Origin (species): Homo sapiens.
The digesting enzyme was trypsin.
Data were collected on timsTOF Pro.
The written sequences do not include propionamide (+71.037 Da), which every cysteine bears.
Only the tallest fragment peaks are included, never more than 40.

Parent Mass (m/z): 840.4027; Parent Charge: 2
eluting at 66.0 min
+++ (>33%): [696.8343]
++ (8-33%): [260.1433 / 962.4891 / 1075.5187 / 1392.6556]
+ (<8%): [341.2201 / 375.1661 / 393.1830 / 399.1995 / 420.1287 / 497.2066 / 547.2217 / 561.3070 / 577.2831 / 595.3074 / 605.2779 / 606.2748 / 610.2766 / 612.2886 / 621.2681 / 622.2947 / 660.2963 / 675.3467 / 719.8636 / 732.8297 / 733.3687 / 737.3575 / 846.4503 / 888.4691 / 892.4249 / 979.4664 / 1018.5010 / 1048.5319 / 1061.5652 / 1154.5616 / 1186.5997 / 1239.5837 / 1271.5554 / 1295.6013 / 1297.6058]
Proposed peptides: {"CLPGYGGDLCDVGLR": "90%"}
Calculated mass: 1678.7807 Da
Precursor mass error: +6.0 ppm
Matched intensity: 65%
Cleavages seen: 6 of 14
Source protein: Brevican core protein (BCAN, Q96GW7)
Observed mass: 1678.791 Da
Residues whose order the peaks leave open: C1-L2, G4-Y5, G7-D8, C10-R15
Fragment annotation:
- a2, 260.14
- internal PGYG, 375.17
- a5, 577.28
- b5, 605.28
- y13^2+, 696.83
- y6, 733.37
- y7, 846.45
- y9, 1018.50
- y10, 1075.52
- y12, 1295.60
- y13, 1392.66